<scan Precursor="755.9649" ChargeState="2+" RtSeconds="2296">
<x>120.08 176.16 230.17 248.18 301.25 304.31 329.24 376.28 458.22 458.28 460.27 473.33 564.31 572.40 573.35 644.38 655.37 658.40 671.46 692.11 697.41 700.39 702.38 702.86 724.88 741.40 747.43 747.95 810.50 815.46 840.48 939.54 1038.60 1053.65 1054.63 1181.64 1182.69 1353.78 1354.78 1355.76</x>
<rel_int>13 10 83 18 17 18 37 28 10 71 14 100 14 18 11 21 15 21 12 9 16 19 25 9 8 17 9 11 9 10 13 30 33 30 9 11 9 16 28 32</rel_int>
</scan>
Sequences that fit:
* [+229.1629]-VEPGEVVVPK[+229.1629], confident, 99%
Protein's organism: Rattus norvegicus
Ions assigned: 376.28 (y1) | 473.33 (y2) | 572.40 (y3) | 671.46 (y4) | 1053.65 (y8) | 1182.69 (y9) | 329.24 (b1) | 458.28 (b2) | 741.40 (b5) | 840.48 (b6) | 939.54 (b7) | 1038.60 (b8) | 301.25 (a1) | 230.17 (intact tag)
Probably mixed in: [+229.1629]-TEIELSYAK[+229.1629] (2+), giving 460.27 (b2) | 573.35 (b3) | 697.41 (y4) | 702.38 (b4) | 810.50 (y5)

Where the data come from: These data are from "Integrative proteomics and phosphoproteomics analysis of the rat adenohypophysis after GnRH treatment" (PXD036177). Sample from Rattus norvegicus. Recorded for this sample: material: adenohypophysis; multiplexed conditions: negative control and GnRH (gonadorelin) treated. Proteins were cut into peptides with trypsin. The peptide ions were fragmented by HCD; the mass spectrometer was Q Exactive HF.